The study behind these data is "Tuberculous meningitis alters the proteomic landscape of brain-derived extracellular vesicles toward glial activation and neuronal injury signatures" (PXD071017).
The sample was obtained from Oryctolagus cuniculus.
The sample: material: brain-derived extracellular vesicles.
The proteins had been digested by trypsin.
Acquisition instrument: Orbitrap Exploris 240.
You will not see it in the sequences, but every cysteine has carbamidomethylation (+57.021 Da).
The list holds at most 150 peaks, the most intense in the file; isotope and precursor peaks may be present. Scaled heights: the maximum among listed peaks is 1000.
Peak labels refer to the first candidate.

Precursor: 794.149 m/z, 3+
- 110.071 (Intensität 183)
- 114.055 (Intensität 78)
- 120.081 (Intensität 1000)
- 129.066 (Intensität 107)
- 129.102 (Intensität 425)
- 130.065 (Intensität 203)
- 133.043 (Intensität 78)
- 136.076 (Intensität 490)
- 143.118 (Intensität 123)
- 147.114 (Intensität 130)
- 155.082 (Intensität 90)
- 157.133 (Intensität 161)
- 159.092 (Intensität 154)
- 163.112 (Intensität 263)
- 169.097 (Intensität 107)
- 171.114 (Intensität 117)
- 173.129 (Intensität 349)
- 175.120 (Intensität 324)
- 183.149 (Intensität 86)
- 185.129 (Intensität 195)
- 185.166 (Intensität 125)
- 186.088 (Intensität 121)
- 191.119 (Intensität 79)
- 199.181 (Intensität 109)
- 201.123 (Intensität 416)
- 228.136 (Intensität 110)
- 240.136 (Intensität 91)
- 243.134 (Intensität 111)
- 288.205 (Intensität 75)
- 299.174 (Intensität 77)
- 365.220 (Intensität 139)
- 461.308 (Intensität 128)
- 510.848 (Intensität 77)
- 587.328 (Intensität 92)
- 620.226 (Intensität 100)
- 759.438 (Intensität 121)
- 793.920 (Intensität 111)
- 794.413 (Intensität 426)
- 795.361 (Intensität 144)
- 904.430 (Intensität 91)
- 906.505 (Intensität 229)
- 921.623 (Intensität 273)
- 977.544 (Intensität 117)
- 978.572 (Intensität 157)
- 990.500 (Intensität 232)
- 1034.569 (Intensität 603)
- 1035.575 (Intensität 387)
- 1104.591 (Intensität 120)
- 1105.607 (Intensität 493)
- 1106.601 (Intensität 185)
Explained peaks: immonium F at 120.081, y1 at 175.120, a2 at 185.166, int GVA at 228.136, y2 at 288.205, int GVAA at 299.174, b9^2+ at 461.308, b10^2+ at 510.848, y6 at 759.438, y7 at 906.505, b9 at 921.623, y8 at 977.544, y9 at 1034.569, y9 isotope at 1035.575, y10 at 1105.607, y10 isotope at 1106.601
Call: LVKPTVIIGVAAIAGAFTEQILR, 0.90
PTMs: none
Chemical formula: C111H190N28O29
Calculated mass: 2379.4254 Da
Bonds covered: 9 of 22
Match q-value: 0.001
Source protein: Malic enzyme (ME3, A0A5F9CQD6)
Location: 405-427
Protein's organism: Oryctolagus cuniculus
Measured neutral mass: 2379.425 Da
Residues whose order the peaks leave open: L1-G9, A11-I13, T18-I21